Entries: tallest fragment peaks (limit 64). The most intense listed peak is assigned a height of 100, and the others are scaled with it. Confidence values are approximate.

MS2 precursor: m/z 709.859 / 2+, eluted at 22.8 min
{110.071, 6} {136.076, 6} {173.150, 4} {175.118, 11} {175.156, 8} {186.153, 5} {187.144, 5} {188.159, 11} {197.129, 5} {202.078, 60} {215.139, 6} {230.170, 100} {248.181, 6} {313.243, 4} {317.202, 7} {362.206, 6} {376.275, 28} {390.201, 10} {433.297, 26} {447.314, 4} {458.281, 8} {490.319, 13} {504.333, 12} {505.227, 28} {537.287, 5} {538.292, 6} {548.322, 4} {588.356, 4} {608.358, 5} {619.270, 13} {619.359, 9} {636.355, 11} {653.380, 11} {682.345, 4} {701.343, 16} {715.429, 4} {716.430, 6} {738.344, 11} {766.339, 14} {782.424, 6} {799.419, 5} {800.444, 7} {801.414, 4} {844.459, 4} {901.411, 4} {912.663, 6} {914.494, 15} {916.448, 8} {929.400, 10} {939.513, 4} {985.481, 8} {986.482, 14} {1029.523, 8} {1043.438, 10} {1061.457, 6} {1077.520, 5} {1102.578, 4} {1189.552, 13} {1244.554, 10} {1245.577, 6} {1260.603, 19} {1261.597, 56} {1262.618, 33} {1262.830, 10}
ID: (tmt)-C(cam)DNFYNK(tmt)
Assignment confidence: almost certain, 99%
PTMs: a TMT 6/10/11-plex tag on the N-terminus, carbamidomethylation on C1 and a TMT 6/10/11-plex tag on K7; Formula: C57[13C]8H97N13[15N]2O18S; Calculated monoisotopic mass: 1417.7066 Da; Bond coverage: 6 of 6; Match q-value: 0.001; Order not shown by the fragments: none
Matched peaks: y1 376.275; y2 490.319; y3 653.380; y4 800.444; y5 914.494; y6 1029.523; b1 390.201; b2 505.227; b3 619.270; b4 766.339; b5 929.400; b6 1043.438; y3-17 636.355; a1 362.206; a4 738.344; a5 901.411; parent-17^2 701.343; immonium Y 136.076; intact tag 230.170

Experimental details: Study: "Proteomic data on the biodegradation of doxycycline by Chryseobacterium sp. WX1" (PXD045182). Source organism: Chryseobacterium sp. P567. The protein sample was treated with trypsin for digestion. Data were collected with HCD fragmentation on Orbitrap Exploris 480.